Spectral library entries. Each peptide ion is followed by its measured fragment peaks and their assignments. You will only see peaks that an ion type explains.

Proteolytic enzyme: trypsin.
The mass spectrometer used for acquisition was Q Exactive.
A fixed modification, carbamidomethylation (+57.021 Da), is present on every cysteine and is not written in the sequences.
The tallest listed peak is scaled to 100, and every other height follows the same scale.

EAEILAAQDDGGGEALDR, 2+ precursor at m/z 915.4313
- {102.056, 4} (a1)
- {173.093, 5} (a2)
- {175.118, 28} (y1)
- {183.077, 10} (b2-H2O)
- {185.129, 5} (internal LA)
- {201.086, 24} (b2)
- {215.140, 3} (internal EI-CO)
- {243.134, 18} (internal EI)
- {290.146, 4} (y2)
- {312.119, 19} (b3-H2O)
- {314.171, 17} (internal AEI)
- {330.129, 66} (b3)
- {403.233, 3} (y3)
- {415.220, 7} (a4)
- {425.203, 20} (b4-H2O)
- {427.257, 5} (internal AEIL)
- {443.216, 20} (b4)
- {474.268, 15} (y4)
- {528.305, 6} (a5)
- {538.281, 4} (b5-H2O)
- {556.301, 5} (b5)
- {627.328, 4} (b6)
- {774.374, 42} (y8)
- {889.405, 22} (y9)
- {1004.429, 29} (y10)
- {1114.473, 5} (y11-H2O)
- {1115.461, 13} (y11-NH3)
- {1132.488, 45} (y11)
- {1203.525, 82} (y12)
- {1256.557, 4} (y13-H2O)
- {1274.564, 100} (y13)
- {1387.650, 50} (y14)
ID confidence: very high, 99%

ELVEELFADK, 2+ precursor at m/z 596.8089
- {102.055, 12} (a1)
- {120.081, 18} (imm. F)
- {129.102, 13} (y1-H2O)
- {130.087, 6} (y1-NH3)
- {147.113, 15} (y1)
- {201.123, 12} (internal VE-CO)
- {215.139, 100} (a2)
- {225.123, 14} (b2-H2O)
- {229.118, 21} (internal VE)
- {241.082, 2} (internal EE-H2O)
- {243.133, 38} (b2)
- {259.092, 15} (internal EE)
- {261.161, 4} (internal LF)
- {262.139, 23} (y2)
- {324.191, 13} (b3-H2O)
- {333.176, 40} (y3)
- {334.140, 7} (internal FAD)
- {342.205, 2} (b3)
- {358.160, 12} (internal VEE)
- {372.179, 11} (internal EEL)
- {390.203, 2} (internal ELF)
- {443.249, 2} (a4)
- {447.227, 2} (internal LFAD)
- {471.246, 5} (b4)
- {480.245, 40} (y4)
- {582.278, 2} (b5-H2O)
- {593.327, 31} (y5)
- {704.361, 7} (y6-H2O)
- {722.370, 33} (y6)
- {833.404, 17} (y7-H2O)
- {851.411, 58} (y7)
- {950.483, 37} (y8)
ID confidence: very high, 99%

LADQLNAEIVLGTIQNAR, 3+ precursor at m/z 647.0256
- {101.071, 2} (imm. Q)
- {102.055, 7} (imm. E)
- {157.133, 6} (a2)
- {175.119, 10} (y1)
- {185.128, 5} (b2)
- {185.165, 6} (internal IV-CO)
- {186.088, 2} (internal NA)
- {187.144, 5} (internal TI-CO)
- {201.087, 2} (internal AE)
- {213.159, 4} (internal IV)
- {215.139, 2} (internal TI)
- {242.148, 2} (internal QL)
- {244.093, 4} (internal DQ)
- {246.156, 3} (y2)
- {300.155, 2} (b3)
- {315.128, 8} (internal ADQ)
- {343.173, 5} (y3-NH3)
- {360.198, 9} (y3)
- {410.204, 2} (b4-H2O)
- {411.185, 2} (b4-NH3)
- {427.745, 5} (y8-H2O²⁺)
- {428.213, 13} (b4)
- {471.231, 2} (y4-NH3)
- {488.256, 27} (y4)
- {524.274, 2} (b5-NH3)
- {541.295, 7} (b5)
- {601.341, 16} (y5)
- {638.318, 3} (b6-NH3)
- {702.391, 19} (y6)
- {709.349, 6} (b7-NH3)
- {726.379, 9} (b7)
- {741.398, 16} (y7-H2O)
- {759.412, 100} (y7)
- {838.396, 11} (b8-NH3)
- {854.481, 14} (y8-H2O)
- {855.418, 26} (b8)
- {872.497, 43} (y8)
- {950.489, 2} (b9-H2O)
- {951.480, 6} (b9-NH3)
- {953.555, 8} (y9-H2O)
- {954.530, 2} (y9-NH3)
- {968.503, 16} (b9)
- {971.565, 11} (y9)
- {1050.555, 2} (b10-NH3)
- {1084.649, 2} (y10)
ID confidence: very high, 99%

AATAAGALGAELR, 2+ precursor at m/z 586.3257
- {158.092, 5} (y1-NH3)
- {175.119, 39} (y1)
- {258.109, 3} (internal GAE)
- {288.203, 44} (y2)
- {315.165, 4} (b4)
- {386.206, 11} (b5)
- {417.245, 30} (y3)
- {514.263, 4} (b7)
- {527.295, 7} (y5-H2O)
- {528.279, 7} (y5-NH3)
- {545.303, 82} (y5)
- {658.388, 100} (y6)
- {768.429, 5} (y8-H2O)
- {769.421, 18} (y8-NH3)
- {786.446, 65} (y8)
ID confidence: very high, 99%